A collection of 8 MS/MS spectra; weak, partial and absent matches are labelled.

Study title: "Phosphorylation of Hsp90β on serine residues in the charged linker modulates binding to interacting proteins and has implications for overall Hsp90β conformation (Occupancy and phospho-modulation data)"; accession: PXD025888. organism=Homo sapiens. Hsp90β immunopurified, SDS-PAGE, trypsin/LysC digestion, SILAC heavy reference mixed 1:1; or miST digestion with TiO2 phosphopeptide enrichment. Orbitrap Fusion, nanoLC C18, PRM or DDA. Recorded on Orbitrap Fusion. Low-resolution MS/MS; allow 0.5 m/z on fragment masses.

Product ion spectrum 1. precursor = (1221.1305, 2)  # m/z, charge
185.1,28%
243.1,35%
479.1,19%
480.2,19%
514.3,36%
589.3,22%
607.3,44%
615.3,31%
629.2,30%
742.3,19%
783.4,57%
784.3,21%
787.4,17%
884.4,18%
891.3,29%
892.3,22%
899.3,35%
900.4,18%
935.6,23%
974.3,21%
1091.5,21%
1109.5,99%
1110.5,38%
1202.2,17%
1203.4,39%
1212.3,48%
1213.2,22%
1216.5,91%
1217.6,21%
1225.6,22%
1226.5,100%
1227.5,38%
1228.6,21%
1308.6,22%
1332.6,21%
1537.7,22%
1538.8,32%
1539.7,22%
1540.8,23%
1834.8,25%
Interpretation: no peptide assigned

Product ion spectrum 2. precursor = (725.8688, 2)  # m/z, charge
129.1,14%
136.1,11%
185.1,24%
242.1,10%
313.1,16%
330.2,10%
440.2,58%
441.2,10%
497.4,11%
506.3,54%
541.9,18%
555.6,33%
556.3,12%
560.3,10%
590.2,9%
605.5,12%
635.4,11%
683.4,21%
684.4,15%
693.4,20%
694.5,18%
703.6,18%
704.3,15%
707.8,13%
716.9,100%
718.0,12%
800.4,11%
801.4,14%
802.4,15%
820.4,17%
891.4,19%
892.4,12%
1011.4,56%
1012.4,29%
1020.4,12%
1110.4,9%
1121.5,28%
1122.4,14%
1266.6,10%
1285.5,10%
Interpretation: YR[Label:13C(6)15N(4)]TEAHQDVVGR[Label:13C(6)15N(4)]
Probability correct: 0.99
Lower-ranked matches: none close
Calculated monoisotopic mass: 1449.7228 Da
Peaks accounted for:
129.1,14% "unknown"
136.1,11% "unknown"
185.1,24% "y1"
242.1,10% "y2"
313.1,16% "b2-NH3"
330.2,10% "b2"
440.2,58% "y4"
441.2,10% "y4 iso1"
497.4,11% "unknown"
506.3,54% "b8++"
541.9,18% "unknown"
555.6,33% "b9++"
556.3,12% "unknown"
560.3,10% "b4"
590.2,9% "unknown"
605.5,12% "b10++"
635.4,11% "y11-H2O++"
683.4,21% "y6"
684.4,15% "unknown"
693.4,20% "unknown"
694.5,18% "unknown"
703.6,18% "unknown"
704.3,15% "unknown"
707.8,13% "unknown"
716.9,100% "p-H2O++"
718.0,12% "unknown"
800.4,11% "unknown"
801.4,14% "unknown"
802.4,15% "y7-H2O"
820.4,17% "y7"
891.4,19% "y8"
892.4,12% "y8 iso1"
1011.4,56% "b8"
1012.4,29% "b8 iso1"
1020.4,12% "y9"
1110.4,9% "b9"
1121.5,28% "y10"
1122.4,14% "y10 iso1"
1266.6,10% "b11"
1285.5,10% "unknown"

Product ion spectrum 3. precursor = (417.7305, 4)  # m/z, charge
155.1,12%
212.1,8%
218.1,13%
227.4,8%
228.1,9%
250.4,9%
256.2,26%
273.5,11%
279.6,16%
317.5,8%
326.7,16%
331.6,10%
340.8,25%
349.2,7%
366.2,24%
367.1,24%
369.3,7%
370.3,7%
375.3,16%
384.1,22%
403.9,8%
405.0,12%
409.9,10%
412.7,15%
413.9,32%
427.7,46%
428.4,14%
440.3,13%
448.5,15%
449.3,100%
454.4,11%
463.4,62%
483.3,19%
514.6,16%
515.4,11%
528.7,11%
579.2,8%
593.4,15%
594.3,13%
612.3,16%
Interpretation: R[Label:13C(6)15N(4)]R[Label:13C(6)15N(4)]PLHSSAMEVQTK[Label:13C(6)15N(2)]
Probability correct: 0.99
Lower-ranked matches: none close
Calculated monoisotopic mass: 1666.8931 Da
Peaks accounted for:
155.1,12% "y1"
212.1,8% "unknown"
218.1,13% "unknown"
227.4,8% "unknown"
228.1,9% "unknown"
250.4,9% "unknown"
256.2,26% "y2"
273.5,11% "unknown"
279.6,16% "unknown"
317.5,8% "unknown"
326.7,16% "unknown"
331.6,10% "unknown"
340.8,25% "b5++"
349.2,7% "unknown"
366.2,24% "y3-H2O"
367.1,24% "unknown"
369.3,7% "unknown"
370.3,7% "unknown"
375.3,16% "unknown"
384.1,22% "y3"
403.9,8% "unknown"
405.0,12% "unknown"
409.9,10% "unknown"
412.7,15% "unknown"
413.9,32% "unknown"
427.7,46% "b7++"
428.4,14% "unknown"
440.3,13% "unknown"
448.5,15% "unknown"
449.3,100% "unknown"
454.4,11% "b8-H2O++"
463.4,62% "b8++"
483.3,19% "y4"
514.6,16% "unknown"
515.4,11% "unknown"
528.7,11% "b9++"
579.2,8% "unknown"
593.4,15% "b10++"
594.3,13% "unknown"
612.3,16% "y5"

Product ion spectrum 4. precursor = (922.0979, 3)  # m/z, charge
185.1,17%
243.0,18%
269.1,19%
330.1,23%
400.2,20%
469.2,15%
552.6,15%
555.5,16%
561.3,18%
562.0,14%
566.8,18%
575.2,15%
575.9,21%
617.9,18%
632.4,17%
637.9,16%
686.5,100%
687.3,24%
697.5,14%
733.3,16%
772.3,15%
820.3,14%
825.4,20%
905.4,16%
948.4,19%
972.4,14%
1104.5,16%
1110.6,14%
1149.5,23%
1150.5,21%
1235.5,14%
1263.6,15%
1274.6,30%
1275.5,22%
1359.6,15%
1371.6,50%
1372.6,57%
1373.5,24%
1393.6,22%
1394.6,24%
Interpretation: unassigned

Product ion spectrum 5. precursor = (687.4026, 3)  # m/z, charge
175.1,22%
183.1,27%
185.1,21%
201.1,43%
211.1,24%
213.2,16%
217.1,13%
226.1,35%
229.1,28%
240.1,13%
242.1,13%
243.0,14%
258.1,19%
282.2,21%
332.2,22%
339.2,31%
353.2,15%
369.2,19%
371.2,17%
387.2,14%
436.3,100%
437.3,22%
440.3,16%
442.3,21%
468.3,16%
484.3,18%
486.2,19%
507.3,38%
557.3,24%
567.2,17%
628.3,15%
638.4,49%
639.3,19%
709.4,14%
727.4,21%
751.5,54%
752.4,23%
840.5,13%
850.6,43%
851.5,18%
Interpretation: EVTGVVAALEQLVLMAPLAK[Label:13C(6)15N(2)]
Probability correct: 0.99
Lower-ranked matches: none close
Calculated monoisotopic mass: 2059.1842 Da
Peaks accounted for:
175.1,22% "unknown"
183.1,27% "unknown"
185.1,21% "unknown"
201.1,43% "a2"
211.1,24% "b2-H2O"
213.2,16% "unknown"
217.1,13% "unknown"
226.1,35% "y2"
229.1,28% "b2"
240.1,13% "unknown"
242.1,13% "unknown"
243.0,14% "unknown"
258.1,19% "unknown"
282.2,21% "unknown"
332.2,22% "unknown"
339.2,31% "y3"
353.2,15% "unknown"
369.2,19% "b4-H2O"
371.2,17% "unknown"
387.2,14% "b4"
436.3,100% "y4"
437.3,22% "y4 iso1"
440.3,16% "unknown"
442.3,21% "unknown"
468.3,16% "b5-H2O"
484.3,18% "unknown"
486.2,19% "b5"
507.3,38% "y5"
557.3,24% "a6"
567.2,17% "b6-H2O"
628.3,15% "a7"
638.4,49% "y6"
639.3,19% "y6 iso1"
709.4,14% "b8-H2O"
727.4,21% "b8"
751.5,54% "y7"
752.4,23% "y7 iso1"
840.5,13% "b9"
850.6,43% "y8"
851.5,18% "y8 iso1"

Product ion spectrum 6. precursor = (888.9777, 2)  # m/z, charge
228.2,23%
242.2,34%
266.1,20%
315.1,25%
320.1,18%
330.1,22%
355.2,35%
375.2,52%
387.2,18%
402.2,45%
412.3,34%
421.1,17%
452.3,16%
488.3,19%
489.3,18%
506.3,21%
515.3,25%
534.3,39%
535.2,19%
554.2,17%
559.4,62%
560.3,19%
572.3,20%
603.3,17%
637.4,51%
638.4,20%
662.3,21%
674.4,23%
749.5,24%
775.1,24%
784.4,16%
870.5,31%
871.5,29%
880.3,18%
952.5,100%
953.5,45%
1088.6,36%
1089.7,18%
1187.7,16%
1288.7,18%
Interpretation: no peptide assigned

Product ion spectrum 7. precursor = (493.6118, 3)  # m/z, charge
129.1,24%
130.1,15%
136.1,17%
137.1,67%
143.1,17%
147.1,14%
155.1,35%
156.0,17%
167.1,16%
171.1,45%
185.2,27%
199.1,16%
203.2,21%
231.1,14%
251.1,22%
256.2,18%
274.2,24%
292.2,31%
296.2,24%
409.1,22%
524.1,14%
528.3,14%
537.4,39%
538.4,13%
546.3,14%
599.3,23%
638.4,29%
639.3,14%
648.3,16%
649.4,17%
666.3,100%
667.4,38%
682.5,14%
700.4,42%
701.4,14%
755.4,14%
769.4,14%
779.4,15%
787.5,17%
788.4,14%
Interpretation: QR[Label:13C(6)15N(4)]LEEITGHLHK[Label:13C(6)15N(2)]
Probability correct: 0.99
Lower-ranked matches: none close
Calculated monoisotopic mass: 1477.8120 Da
Peaks accounted for:
129.1,24% "unknown"
130.1,15% "unknown"
136.1,17% "unknown"
137.1,67% "y1-H2O"
143.1,17% "unknown"
147.1,14% "unknown"
155.1,35% "y1"
156.0,17% "unknown"
167.1,16% "unknown"
171.1,45% "unknown"
185.2,27% "unknown"
199.1,16% "unknown"
203.2,21% "y3++"
231.1,14% "unknown"
251.1,22% "unknown"
256.2,18% "unknown"
274.2,24% "y2-H2O"
292.2,31% "y2"
296.2,24% "unknown"
409.1,22% "unknown"
524.1,14% "unknown"
528.3,14% "unknown"
537.4,39% "b4"
538.4,13% "b4 iso1"
546.3,14% "unknown"
599.3,23% "y5"
638.4,29% "a5"
639.3,14% "unknown"
648.3,16% "b5-H2O"
649.4,17% "b5-NH3"
666.3,100% "b5"
667.4,38% "b5 iso1"
682.5,14% "unknown"
700.4,42% "y6"
701.4,14% "y6 iso1"
755.4,14% "unknown"
769.4,14% "unknown"
779.4,15% "b6"
787.5,17% "unknown"
788.4,14% "unknown"

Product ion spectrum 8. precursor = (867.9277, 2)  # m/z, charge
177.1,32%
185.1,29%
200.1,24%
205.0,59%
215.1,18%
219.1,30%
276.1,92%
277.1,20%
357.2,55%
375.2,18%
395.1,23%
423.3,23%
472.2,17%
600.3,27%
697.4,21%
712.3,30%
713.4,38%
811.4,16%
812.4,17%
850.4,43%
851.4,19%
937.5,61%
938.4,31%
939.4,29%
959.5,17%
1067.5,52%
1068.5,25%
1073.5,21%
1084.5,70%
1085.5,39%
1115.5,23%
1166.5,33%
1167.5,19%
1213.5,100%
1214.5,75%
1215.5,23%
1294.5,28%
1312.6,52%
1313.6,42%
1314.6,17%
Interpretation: GFAFVEFSHLQDATR[Label:13C(6)15N(4)]
Probability correct: 0.99
Lower-ranked matches: none close
Calculated monoisotopic mass: 1733.8401 Da
Peaks accounted for:
177.1,32% "a2"
185.1,29% "y1"
200.1,24% "unknown"
205.0,59% "b2"
215.1,18% "unknown"
219.1,30% "unknown"
276.1,92% "b3"
277.1,20% "unknown"
357.2,55% "y3"
375.2,18% "unknown"
395.1,23% "a4"
423.3,23% "b4"
472.2,17% "y4"
600.3,27% "y5"
697.4,21% "unknown"
712.3,30% "unknown"
713.4,38% "y6"
811.4,16% "unknown"
812.4,17% "unknown"
850.4,43% "y7"
851.4,19% "y7 iso1"
937.5,61% "y8"
938.4,31% "y8 iso1"
939.4,29% "unknown"
959.5,17% "unknown"
1067.5,52% "y9-NH3"
1068.5,25% "y9-NH3 iso1"
1073.5,21% "unknown"
1084.5,70% "y9"
1085.5,39% "y9 iso1"
1115.5,23% "unknown"
1166.5,33% "unknown"
1167.5,19% "unknown"
1213.5,100% "y10"
1214.5,75% "y10 iso1"
1215.5,23% "unknown"
1294.5,28% "y11-H2O"
1312.6,52% "y11"
1313.6,42% "y11 iso1"
1314.6,17% "unknown"